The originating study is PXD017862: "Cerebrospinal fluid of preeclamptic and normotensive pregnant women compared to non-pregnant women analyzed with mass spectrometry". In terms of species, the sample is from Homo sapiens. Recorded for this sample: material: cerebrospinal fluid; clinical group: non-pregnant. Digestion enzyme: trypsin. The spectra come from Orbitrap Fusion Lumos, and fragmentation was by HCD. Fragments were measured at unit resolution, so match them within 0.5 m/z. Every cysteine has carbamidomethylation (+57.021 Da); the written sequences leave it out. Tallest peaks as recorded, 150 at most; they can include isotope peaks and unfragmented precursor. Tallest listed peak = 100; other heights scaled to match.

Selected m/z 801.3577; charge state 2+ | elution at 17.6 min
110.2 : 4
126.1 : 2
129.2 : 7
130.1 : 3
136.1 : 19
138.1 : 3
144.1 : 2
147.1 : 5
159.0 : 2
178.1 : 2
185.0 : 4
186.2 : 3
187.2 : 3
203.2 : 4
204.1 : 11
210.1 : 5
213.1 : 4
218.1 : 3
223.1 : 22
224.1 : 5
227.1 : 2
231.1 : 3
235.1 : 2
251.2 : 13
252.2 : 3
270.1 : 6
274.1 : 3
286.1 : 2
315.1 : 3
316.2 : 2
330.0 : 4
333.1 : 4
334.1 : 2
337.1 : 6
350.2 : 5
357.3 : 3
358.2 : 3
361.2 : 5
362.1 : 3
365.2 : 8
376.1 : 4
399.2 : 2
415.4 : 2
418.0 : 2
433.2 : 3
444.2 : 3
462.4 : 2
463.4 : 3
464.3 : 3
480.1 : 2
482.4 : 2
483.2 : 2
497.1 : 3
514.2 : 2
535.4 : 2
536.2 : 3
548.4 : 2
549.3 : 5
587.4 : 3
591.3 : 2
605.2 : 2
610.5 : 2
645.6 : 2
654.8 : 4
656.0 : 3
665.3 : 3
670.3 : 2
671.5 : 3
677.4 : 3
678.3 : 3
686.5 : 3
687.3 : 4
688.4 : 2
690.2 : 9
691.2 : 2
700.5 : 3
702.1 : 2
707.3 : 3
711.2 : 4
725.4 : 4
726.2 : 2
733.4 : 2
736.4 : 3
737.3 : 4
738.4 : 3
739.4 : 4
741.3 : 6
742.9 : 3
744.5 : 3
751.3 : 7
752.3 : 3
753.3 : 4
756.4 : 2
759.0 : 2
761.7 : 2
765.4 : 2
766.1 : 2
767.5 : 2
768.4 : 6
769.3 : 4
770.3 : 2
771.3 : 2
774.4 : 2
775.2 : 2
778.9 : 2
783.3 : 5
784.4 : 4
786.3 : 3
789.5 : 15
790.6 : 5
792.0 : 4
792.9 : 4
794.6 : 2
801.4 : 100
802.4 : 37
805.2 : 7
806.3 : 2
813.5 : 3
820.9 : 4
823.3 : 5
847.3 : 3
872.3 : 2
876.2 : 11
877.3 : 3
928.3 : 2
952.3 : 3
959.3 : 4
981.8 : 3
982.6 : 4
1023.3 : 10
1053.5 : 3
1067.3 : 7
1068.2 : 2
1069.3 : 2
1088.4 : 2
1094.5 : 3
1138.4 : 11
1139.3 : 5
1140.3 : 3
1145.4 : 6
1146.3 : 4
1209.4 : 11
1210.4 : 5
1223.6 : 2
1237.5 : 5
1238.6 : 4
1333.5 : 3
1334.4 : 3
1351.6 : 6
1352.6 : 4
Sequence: HIQETEWQ[Deamidated]SQ[Deamidated]EGK, probability 90%
Modifications: deamidation on Q8 and deamidation on Q10 | Elemental formula: C68H100N18O27 | Calculated mass: 1600.7005 Da | Error: +0.2 ppm | Explained intensity: 14% | Cleavages seen: 9 of 12
What each peak is: y1-H2O at 129.2; y1 at 147.1; imm(W) at 159.0; y2 at 204.1; a2 at 223.1; b2 at 251.2; y3 at 333.1; b3-H2O at 361.2; y4 at 462.4; y5 at 549.3; b5-H2O at 591.3; y6 at 678.3; b8 at 1053.5; y9 at 1094.5; y10 at 1223.6; y11 at 1351.6; y11 isotope at 1352.6